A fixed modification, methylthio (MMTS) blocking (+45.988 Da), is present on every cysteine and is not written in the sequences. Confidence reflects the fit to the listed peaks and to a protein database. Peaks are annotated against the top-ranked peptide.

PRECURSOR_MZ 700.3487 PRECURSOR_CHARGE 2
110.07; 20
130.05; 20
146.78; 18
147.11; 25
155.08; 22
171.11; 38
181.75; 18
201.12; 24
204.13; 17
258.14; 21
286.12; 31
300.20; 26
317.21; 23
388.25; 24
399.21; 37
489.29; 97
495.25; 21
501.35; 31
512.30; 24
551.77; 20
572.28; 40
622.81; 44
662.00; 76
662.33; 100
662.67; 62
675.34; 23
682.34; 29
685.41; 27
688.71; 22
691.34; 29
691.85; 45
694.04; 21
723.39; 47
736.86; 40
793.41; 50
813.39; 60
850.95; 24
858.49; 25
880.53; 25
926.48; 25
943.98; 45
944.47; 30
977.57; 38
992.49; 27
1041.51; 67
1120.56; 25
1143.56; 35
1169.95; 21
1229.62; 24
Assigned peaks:
ion	m/z
y(1)	147.11
b(2)	171.11
b(3)	258.14
y(3)-NH3	300.20
y(3)	317.21
y(4)	388.25
y(5)	501.35
parent-H2O++	691.34
parent-NH3++	691.85
y(7)	813.39
y(8)	926.48
y(9)	1041.51
Assignment: LGSTDLCYIAAVK
How sure: almost certain, 99%
Formula: C61H102N14O19S2; Theoretical neutral mass: 1398.6887 Da; Mass error: -4.2 ppm; Explained intensity: 25%; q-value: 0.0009; Protein match: Endoplasmic reticulum transmembrane helix translocase (ATP13A1, Q9HD20)

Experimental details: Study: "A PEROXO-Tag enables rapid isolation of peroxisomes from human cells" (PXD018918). The specimen is from Homo sapiens. The protease here was trypsin. The spectra were recorded on Q Exactive HF-X.